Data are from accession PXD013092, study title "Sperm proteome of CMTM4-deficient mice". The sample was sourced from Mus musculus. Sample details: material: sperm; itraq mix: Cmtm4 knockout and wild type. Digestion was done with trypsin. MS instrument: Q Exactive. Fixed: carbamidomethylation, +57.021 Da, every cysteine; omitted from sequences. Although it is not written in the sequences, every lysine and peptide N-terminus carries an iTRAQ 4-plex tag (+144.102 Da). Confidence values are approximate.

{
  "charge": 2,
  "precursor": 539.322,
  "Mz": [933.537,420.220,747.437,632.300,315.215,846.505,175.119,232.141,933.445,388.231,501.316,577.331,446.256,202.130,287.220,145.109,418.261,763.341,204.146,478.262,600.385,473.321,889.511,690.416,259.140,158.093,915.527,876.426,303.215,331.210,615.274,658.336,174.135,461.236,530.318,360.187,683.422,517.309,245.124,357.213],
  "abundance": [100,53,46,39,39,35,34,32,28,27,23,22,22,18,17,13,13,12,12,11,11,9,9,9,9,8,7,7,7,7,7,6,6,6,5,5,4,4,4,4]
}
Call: SVGIVTTTR
Estimated confidence: secure, 99%
Modified residues: only the fixed ones; Molecular formula: C43[13C]3H84N13[15N]O15; Monoisotopic mass: 1076.6312 Da; Share of listed intensity explained: 46%; Cleavages seen: 6 of 8; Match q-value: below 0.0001; Observed mass: 1076.629 Da
Peak identities: tag ion = 145.109 | y1-NH3+ = 158.093 | y1+ = 175.119 | a1+ = 204.146 | b1+ = 232.141 | y2-NH3+ = 259.140 | a2+ = 303.215 | b2+ = 331.210 | y3-NH3+ = 360.187 | b3+ = 388.231 | y4-NH3+ = 461.236 | a4+ = 473.321 | y4+ = 478.262 | b4+ = 501.316 | prec-H2O++ = 530.318 | y5+ = 577.331 | b5+ = 600.385 | b6-H2O+ = 683.422 | y6+ = 690.416 | y7+ = 747.437 | y8+ = 846.505